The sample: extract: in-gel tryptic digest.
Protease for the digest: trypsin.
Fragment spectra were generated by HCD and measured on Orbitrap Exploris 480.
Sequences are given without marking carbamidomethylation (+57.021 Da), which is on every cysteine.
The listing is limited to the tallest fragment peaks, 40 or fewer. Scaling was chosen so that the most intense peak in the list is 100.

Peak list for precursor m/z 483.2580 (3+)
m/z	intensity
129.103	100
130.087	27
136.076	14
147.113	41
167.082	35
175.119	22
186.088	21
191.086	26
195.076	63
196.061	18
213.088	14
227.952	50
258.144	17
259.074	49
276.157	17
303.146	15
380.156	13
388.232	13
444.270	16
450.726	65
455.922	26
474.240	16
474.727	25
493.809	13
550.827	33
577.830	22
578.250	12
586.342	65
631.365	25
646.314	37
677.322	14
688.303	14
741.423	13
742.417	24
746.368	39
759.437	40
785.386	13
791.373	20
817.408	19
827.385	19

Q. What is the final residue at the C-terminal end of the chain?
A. Lysine, K.

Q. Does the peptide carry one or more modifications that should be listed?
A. Yes (oxidation on M2).

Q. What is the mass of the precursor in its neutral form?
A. The expression (m/z − 1.00728) × 3 evaluates to 1446.752 Da.

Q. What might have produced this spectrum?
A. EM[Oxidation]ANVKQENKLK [secure]

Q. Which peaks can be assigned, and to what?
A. y1-H2O (129.103), y1-NH3 (130.087), y1 (147.113), b2-CH4SO (213.088), b2-H2O (259.074), y7^2 (444.270), y8^2 (493.809), y9^2 (550.827), y10-NH3^2 (577.830), y10^2 (586.342), y6-H2O (741.423), y6-NH3 (742.417), y6 (759.437)

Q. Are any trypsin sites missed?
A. 2, on the C-terminal side of K6 and K10.

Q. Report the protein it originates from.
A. Alpha-1,4 glucan phosphorylase (GW7_00231, G5BLN4, Heterocephalus glaber), residues 539 to 550 (shared; other genes: 1).

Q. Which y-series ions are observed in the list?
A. y1, y6, y7, y8, y9 and y10.